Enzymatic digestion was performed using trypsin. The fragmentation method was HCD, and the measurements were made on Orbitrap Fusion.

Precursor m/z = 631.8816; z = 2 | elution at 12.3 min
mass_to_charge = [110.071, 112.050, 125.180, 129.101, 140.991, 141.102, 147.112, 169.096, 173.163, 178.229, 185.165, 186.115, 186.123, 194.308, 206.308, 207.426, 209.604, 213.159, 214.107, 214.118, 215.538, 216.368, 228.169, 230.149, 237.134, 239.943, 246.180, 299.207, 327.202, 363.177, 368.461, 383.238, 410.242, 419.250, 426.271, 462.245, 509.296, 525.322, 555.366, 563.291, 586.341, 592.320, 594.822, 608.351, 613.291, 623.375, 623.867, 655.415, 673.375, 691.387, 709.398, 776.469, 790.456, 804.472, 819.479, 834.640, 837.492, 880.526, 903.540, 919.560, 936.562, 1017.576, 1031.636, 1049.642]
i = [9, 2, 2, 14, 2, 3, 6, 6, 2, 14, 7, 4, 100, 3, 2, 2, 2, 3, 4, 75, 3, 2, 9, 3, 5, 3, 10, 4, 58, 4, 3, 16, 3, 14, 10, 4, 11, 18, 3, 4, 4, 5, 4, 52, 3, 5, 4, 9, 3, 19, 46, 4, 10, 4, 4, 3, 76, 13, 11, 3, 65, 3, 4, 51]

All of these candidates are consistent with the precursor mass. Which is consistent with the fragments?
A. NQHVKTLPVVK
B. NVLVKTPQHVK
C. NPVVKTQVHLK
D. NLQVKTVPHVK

Candidate B: NVLVKTPQHVK.

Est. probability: 99%
Assigned peaks: 110.071 (immonium H); 129.101 (y_1-H2O); 147.112 (y_1); 185.165 (internal VL-CO); 186.123 (a_2); 213.159 (internal VL); 214.118 (b_2); 228.169 (y_2-H2O); 230.149 (internal KT); 237.134 (internal HV); 246.180 (y_2); 299.207 (a_3); 327.202 (b_3); 363.177 (internal PQH); 383.238 (y_3); 410.242 (y_7-H2O 2+); 419.250 (y_7 2+); 426.271 (b_4); 462.245 (internal PQHV); 509.296 (b_9 2+); 525.322 (y_9 2+); 608.351 (y_5); 623.375 (precursor-NH3 2+); 655.415 (b_6); 691.387 (y_6-H2O); 709.398 (y_6); 819.479 (y_7-H2O); 837.492 (y_7); 880.526 (b_8); 936.562 (y_8); 1017.576 (b_9); 1031.636 (y_9-H2O); 1049.642 (y_9)